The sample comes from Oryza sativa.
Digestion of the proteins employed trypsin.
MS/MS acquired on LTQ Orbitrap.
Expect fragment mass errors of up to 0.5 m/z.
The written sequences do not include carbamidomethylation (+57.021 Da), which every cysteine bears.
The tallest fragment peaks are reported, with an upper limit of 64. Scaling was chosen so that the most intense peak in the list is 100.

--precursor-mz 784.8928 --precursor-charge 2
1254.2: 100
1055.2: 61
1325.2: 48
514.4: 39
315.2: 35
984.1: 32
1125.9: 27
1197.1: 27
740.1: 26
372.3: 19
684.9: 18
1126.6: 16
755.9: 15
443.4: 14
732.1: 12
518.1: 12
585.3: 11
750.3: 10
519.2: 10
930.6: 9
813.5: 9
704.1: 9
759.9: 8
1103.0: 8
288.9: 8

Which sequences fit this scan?
(ac)-ADVEVEAEVAAAGAPK
Confidence: 99%

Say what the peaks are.
y3 +APK 315.2; y4 +G 372.3; y5 +A 443.4; y6 +A 514.4; y7 +A 585.3; y9 +EV 813.5; b10 1055.2; b11 +A 1126.6

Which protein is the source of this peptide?
40S ribosomal protein S15 (OsJ_12967, B9F6H3), residues 262 to 277; the same sequence is also encoded elsewhere (other genes: 1).

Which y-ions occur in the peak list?
y3, y4, y5, y6, y7 and y9.

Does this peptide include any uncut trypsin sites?
No site was missed.